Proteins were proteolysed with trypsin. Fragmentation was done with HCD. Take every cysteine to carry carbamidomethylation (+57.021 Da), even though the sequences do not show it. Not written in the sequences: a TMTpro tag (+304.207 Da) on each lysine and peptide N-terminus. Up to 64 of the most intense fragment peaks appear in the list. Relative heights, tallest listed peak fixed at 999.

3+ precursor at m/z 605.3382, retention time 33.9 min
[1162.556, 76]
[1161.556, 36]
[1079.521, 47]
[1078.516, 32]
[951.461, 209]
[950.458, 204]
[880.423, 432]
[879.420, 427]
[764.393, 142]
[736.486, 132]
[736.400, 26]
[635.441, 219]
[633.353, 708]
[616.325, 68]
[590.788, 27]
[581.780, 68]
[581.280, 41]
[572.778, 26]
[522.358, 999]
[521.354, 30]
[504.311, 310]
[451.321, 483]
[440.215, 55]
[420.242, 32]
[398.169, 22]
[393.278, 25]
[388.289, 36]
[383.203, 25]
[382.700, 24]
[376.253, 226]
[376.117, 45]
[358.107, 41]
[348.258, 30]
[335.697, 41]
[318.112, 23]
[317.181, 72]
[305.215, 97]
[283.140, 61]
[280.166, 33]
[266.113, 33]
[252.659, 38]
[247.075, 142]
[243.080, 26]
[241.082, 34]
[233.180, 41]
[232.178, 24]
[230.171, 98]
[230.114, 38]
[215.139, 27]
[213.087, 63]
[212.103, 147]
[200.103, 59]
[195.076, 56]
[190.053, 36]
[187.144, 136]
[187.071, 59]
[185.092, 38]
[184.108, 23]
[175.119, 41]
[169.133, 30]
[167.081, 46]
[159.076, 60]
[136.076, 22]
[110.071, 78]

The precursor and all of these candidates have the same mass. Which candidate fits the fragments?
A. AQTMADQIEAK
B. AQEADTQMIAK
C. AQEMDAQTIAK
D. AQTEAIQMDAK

C, that is, AQEMDAQTIAK. Ion types: b and y; matched: 5 for A, 6 for B, 11 for C and 4 for D.

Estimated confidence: near certain, 99%
Interpreted peaks:
y1+ 451.321
y2+ 522.358
y3+ 635.441
y4+ 736.486
b1+ 376.253
b2+ 504.311
b3+ 633.353
b4+ 764.393
b5+ 879.420
b6+ 950.458
b7+ 1078.516
b3-NH3+ 616.325
b8-H2O+ 1161.556
a1+ 348.258
a4+ 736.400
int. DA-CO 159.076
int. DA 187.071
int. TI-CO 187.144
int. AQ 200.103
int. QT-H2O 212.103
int. TI 215.139
int. QT 230.114
int. MD 247.075
int. MDA 318.112
int. EMD-H2O 358.107
int. EMD 376.117
cleaved tag 305.215
b5+ iso1 880.423
b6+ iso1 951.461